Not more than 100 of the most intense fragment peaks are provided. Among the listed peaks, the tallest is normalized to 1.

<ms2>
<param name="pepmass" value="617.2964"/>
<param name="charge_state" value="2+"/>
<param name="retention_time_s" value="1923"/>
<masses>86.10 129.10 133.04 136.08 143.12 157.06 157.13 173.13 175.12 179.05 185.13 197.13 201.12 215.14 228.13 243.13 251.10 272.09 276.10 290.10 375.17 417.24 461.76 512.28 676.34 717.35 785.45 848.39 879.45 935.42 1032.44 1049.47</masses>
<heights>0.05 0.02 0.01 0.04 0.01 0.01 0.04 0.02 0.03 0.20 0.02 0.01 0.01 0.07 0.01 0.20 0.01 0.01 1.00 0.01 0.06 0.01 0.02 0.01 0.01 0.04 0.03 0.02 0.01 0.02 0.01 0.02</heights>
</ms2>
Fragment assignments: imm L/I 86.10 | a2 157.13 | y1 175.12 | b2 185.13 | y3 417.24 | y6 717.35 | y7 848.39 | y8 935.42 | y9-NH3 1032.44 | y9 1049.47
Candidate sequences:
- ALNSMGQDLER (prob. 90%)
Bond coverage: 6 of 10; Protein match: Desmoglein-1 (DSG1, Q02413); Species: Homo sapiens; Precursor neutral mass: 1232.578 Da; Order not fixed by the main ion series: A1-L2, G6-D8, L9-E10

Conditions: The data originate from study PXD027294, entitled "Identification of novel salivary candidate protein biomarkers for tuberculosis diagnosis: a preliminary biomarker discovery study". Sample species: Homo sapiens. Peptides were generated by digestion with trypsin. Instrument and fragmentation method: Q Exactive, HCD.